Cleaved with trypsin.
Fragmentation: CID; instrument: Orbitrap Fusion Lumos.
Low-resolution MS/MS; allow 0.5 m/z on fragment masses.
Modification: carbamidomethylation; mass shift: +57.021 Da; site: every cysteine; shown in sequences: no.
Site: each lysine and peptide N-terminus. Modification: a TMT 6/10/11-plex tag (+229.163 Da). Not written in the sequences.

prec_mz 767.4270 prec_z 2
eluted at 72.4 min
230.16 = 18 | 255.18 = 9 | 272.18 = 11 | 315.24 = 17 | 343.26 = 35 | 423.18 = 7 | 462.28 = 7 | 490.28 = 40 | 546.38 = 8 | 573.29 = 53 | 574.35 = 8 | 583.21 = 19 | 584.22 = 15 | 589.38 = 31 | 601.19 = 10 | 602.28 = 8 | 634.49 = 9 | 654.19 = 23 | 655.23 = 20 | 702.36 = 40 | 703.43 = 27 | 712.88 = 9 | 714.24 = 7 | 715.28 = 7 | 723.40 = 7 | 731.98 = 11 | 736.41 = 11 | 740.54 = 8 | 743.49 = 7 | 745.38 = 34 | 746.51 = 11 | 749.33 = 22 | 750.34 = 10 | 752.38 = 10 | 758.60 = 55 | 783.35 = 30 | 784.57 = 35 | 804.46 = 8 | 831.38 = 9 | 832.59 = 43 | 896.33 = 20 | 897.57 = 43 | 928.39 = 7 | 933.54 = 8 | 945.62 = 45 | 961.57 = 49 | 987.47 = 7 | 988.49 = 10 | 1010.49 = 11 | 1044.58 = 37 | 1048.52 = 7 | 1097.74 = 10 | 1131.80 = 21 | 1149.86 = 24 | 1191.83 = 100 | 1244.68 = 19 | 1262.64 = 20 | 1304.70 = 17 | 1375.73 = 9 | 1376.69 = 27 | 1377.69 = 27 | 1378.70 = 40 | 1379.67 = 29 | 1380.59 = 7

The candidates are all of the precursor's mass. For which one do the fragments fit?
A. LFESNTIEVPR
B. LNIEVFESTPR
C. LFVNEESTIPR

(C)
Matching the b and y ions to the spectrum gives 7 for A, 7 for B and 16 for C.

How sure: 0.99
Assignments: y2 = 272.18 | y5 = 573.29 | y6 = 702.36 | y7 = 831.38 | y8 = 945.62 | y9 = 1044.58 | y10 = 1191.83 | b1 = 343.26 | b2 = 490.28 | b3 = 589.38 | b5 = 832.59 | b6 = 961.57 | b7 = 1048.52 | b8 = 1149.86 | b9 = 1262.64 | y2-NH3 = 255.18 | y8-NH3 = 928.39 | b9-H2O = 1244.68 | a1 = 315.24 | a2 = 462.28 | a6 = 933.54 | precursor-H2O++ = 758.60 | y5 13C = 574.35